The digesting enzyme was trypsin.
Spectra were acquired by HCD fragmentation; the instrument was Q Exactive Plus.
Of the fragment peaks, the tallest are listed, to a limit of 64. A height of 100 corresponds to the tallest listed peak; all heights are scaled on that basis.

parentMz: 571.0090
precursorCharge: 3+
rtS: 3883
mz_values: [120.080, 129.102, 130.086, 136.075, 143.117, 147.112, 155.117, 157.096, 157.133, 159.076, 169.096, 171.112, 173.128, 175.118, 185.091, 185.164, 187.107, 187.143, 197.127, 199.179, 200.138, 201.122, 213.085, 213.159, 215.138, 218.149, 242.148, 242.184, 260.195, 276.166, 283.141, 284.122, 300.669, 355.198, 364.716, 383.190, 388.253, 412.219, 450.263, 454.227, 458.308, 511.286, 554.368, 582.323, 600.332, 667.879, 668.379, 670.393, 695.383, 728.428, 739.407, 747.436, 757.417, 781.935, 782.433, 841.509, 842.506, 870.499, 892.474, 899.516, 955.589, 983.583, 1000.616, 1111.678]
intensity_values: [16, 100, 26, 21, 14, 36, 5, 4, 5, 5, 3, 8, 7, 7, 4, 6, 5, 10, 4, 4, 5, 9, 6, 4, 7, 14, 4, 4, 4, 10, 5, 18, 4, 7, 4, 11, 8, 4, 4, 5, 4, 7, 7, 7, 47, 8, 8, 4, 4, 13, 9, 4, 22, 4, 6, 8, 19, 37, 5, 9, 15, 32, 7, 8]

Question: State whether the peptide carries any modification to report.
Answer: No, none.

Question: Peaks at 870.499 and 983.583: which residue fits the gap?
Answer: A residue mass of 113.084, that of leucine or isoleucine (L/I), matches the observed gap of 113.084.

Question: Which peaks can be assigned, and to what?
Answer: 129.102 y1-H2O; 130.086 y1-NH3; 143.117 a2; 147.112 y1; 171.112 b2; 185.091 internal-PD-CO; 187.143 internal-TL-CO; 197.127 internal-TL-H2O; 200.138 y2-H2O; 201.122 y2-NH3; 213.085 internal-PD; 215.138 internal-TL; 218.149 y2; 242.148 internal-AVA; 242.184 internal-IK; 284.122 internal-PDA; 300.669 y6(2+); 364.716 y7(2+); 383.190 internal-PDAV; 388.253 y4; 412.219 internal-KPDA; 454.227 internal-PDAVA; 582.323 y6-H2O; 600.332 y6; 728.428 y7; 739.407 b7-H2O; 747.436 b14(2+); 757.417 b7; 841.509 y8; 842.506 a8; 870.499 b8; 955.589 a9; 983.583 b9; 1111.678 b10

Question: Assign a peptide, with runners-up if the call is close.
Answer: {"AVERTLSIIKPDAVAK": "99%"}

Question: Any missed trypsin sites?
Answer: Yes, 1; the enzyme did not cut after R4.

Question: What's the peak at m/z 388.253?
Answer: At m/z 388.253: y4, corresponding to the last 4 residues (AVAK), charge 1+.

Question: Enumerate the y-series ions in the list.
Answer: y1, y2, y4, y6, y7 and y8.